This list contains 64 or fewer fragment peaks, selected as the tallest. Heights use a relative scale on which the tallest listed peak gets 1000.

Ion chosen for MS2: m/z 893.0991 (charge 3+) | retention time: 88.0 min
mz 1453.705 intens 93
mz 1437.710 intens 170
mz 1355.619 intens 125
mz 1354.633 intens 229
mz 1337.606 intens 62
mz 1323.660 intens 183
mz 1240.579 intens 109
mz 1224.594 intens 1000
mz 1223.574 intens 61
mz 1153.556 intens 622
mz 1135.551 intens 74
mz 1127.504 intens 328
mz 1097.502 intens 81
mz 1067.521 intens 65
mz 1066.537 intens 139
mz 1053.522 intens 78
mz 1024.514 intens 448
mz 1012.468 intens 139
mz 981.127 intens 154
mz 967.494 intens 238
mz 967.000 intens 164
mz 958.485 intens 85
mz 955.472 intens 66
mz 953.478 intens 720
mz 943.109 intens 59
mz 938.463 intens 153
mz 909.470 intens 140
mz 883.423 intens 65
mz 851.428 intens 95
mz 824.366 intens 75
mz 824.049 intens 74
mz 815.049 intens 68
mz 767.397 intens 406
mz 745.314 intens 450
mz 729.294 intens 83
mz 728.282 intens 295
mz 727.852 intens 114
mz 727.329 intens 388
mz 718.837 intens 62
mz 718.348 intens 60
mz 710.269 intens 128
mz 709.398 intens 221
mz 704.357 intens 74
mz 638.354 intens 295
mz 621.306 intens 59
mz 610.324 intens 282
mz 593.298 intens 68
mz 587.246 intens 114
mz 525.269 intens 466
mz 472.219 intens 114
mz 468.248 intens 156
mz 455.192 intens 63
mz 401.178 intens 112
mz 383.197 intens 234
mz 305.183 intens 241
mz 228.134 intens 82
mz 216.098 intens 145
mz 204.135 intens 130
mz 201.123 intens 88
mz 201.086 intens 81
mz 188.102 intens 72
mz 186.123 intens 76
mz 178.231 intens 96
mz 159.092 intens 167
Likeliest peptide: NTGQADGTPGLDLNVAEAWELGYTGK
Confidence in the match: 0.99
Modifications: none
Formula: C116H177N31O42
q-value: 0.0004
Observed mass: 2676.275 Da
Peak identities:
ion	m/z
immonium W	159.092
y2-H2O	186.123
a2	188.102
AE internal	201.086
y2	204.135
b2	216.098
LN internal	228.134
y3	305.183
PGLD internal	383.197
b4	401.178
b5-NH3	455.192
y4	468.248
b5	472.219
y5	525.269
b6	587.246
PGLDLN internal	610.324
y6	638.354
b8-NH3	728.282
b8	745.314
y7	767.397
b9-H2O	824.366
y17-H2O++	909.470
y8	953.478
y18-NH3++	958.485
y18++	967.000
y18++ isotope	967.494
b11	1012.468
y9	1024.514
b12	1127.504
y10-H2O	1135.551
y10	1153.556
b13-NH3	1223.574
y11	1224.594
b13	1240.579
y12	1323.660
b14-NH3	1337.606
b14	1354.633
y13	1437.710
b15	1453.705

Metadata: Sample species: Mus musculus. Conditions of this sample: strain: MIN6; material: small extracellular vesicles from beta cells. The digesting enzyme was trypsin. How were the spectra acquired? On Orbitrap Fusion Lumos, using HCD.